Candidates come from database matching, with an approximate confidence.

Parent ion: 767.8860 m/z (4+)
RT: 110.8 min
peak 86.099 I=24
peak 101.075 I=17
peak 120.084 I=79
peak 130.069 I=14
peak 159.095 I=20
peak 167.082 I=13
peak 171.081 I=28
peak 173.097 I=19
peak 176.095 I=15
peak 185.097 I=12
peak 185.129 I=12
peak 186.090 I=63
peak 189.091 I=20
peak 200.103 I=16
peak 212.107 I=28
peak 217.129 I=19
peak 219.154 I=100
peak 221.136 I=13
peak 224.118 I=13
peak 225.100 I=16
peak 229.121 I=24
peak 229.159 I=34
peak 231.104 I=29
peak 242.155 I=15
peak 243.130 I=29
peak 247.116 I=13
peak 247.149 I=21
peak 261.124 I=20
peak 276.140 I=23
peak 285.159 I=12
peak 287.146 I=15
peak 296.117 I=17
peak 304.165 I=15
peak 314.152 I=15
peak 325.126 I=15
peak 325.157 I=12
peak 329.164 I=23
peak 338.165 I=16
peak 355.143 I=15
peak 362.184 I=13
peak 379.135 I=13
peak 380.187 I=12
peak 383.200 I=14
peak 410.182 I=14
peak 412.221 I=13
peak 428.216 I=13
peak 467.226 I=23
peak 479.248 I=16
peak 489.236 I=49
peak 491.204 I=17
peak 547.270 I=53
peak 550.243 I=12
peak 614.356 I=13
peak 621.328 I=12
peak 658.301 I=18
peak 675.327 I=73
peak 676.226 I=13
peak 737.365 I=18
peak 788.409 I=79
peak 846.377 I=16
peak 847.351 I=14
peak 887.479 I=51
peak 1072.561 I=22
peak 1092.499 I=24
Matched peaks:
| m/z | ion |
|---|---|
| 304.165 | y2 +ER |
| 547.270 | y4 +GW |
| 675.327 | y5 +Q |
| 338.165 | y5²⁺ |
| 788.409 | y6 +I |
| 887.479 | y7 +V |
| 1072.561 | y9 +GQ |
| 247.149 | b2 +VF |
| 362.184 | b3 +D |
| 1092.499 | b10 |
| 287.146 | y2-NH3 |
| 658.301 | y5-NH3 |
| 329.164 | y5-H2O²⁺ |
| 219.154 | a2 |
| 285.159 | int(GQV) |
| 314.152 | int(QGQ) |
| 86.099 | imm L/I |
| 120.084 | imm F |
| 159.095 | imm W |
Suggested sequence: VFDSSVDRGEPFSFQLGQGQVIQGWER
ID confidence: 0.90
Calculated monoisotopic mass: 3067.4788 Da
Intensity explained: 44%
Cleavages seen: 9 of 26
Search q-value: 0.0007
Measured neutral mass: 3067.515 Da

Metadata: Experimental condition: organism: Leptospira biflexa; strain: serovar Patoc strain Patoc 1 (Paris); fraction: gel section 11. For digestion, trypsin was used. MS used: Q Exactive.